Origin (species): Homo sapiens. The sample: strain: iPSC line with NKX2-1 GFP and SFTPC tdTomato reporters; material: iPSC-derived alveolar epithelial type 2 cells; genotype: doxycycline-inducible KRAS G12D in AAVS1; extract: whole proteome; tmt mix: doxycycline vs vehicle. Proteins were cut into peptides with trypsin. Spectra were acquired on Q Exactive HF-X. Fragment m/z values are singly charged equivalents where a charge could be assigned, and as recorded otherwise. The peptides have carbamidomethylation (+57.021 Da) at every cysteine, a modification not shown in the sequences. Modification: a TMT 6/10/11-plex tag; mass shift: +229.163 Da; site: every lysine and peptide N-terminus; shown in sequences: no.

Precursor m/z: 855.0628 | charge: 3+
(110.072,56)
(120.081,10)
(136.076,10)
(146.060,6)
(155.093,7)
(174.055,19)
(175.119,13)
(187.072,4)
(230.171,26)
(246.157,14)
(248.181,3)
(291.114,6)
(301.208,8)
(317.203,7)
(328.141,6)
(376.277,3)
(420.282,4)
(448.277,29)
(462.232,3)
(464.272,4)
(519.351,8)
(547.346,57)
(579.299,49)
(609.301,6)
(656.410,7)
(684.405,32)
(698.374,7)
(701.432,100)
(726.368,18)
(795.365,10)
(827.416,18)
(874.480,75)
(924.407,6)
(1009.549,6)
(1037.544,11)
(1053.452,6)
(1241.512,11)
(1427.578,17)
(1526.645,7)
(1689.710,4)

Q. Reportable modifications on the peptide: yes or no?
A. Yes. Modification list: oxidation to kynurenine on W5.

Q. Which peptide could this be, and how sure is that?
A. AFVHW[+3.9949]YVGEGMEEGEFSEAR 0.90

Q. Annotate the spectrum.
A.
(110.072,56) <Imm-H>
(120.081,10) <Imm-F>
(136.076,10) <Imm-Y>
(146.060,6) <?>
(155.093,7) <?>
(174.055,19) <?>
(175.119,13) <y1+>
(187.072,4) <int GE>
(230.171,26) <tag ion>
(246.157,14) <y2+>
(248.181,3) <?>
(291.114,6) <?>
(301.208,8) <b1+>
(317.203,7) <?>
(328.141,6) <int HW[+3.9949]>
(376.277,3) <?>
(420.282,4) <a2+>
(448.277,29) <b2+>
(462.232,3) <y4+>
(464.272,4) <?>
(519.351,8) <a3+>
(547.346,57) <b3+>
(579.299,49) <?>
(609.301,6) <y5+>
(656.410,7) <a4+>
(684.405,32) <b4+>
(698.374,7) <?>
(701.432,100) <?>
(726.368,18) <?>
(795.365,10) <y7+>
(827.416,18) <?>
(874.480,75) <b5+>
(924.407,6) <y8+>
(1009.549,6) <a6+>
(1037.544,11) <b6+>
(1053.452,6) <y9+>
(1241.512,11) <y11+>
(1427.578,17) <y13+>
(1526.645,7) <y14+>
(1689.710,4) <y15+>

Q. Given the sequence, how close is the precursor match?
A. Taking 855.0636 as the calculated m/z, the error equals -0.9 ppm.

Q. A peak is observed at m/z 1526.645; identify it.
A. You are looking at y14+ at m/z 1526.645, which corresponds to the last 14 residues (VGEGMEEGEFSEAR), charge 1+.